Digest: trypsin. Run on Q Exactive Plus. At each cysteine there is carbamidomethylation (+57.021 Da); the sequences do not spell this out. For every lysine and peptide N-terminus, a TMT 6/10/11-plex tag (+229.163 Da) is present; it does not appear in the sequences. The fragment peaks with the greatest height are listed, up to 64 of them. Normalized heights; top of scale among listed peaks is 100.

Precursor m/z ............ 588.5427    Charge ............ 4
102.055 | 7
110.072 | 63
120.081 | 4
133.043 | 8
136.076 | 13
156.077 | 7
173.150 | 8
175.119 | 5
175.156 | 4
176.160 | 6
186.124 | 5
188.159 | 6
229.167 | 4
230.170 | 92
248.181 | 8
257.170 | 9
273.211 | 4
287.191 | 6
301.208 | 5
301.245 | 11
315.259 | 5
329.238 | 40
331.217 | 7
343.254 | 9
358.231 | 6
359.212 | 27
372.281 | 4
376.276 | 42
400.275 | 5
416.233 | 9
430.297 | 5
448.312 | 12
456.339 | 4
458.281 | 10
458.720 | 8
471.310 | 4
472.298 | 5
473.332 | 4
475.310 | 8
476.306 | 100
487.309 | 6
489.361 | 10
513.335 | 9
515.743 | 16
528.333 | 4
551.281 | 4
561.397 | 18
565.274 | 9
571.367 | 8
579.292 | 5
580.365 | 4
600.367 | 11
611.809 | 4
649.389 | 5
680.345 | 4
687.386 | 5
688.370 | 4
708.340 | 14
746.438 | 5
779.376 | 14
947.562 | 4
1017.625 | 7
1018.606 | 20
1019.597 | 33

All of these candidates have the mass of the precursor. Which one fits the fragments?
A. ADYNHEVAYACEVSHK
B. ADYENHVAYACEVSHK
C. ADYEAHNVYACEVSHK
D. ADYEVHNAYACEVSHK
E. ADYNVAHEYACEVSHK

C, ADYEAHNVYACEVSHK.

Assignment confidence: high, 99%
Peak assignments:
y1 +K 376.276
y2 +H 513.335
y2²⁺ 257.170
y3 +S 600.367
y8²⁺ 611.809
b1 +A 301.208
b2 +D 416.233
b3 +Y 579.292
b4 +E 708.340
b5 +A 779.376
b6²⁺ +H 458.720
b7²⁺ +N 515.743
b8²⁺ +V 565.274
a1 273.211
a4 680.345
imm E 102.055
imm H 110.072
imm C(cam) 133.043
imm Y 136.076
tag ion 230.170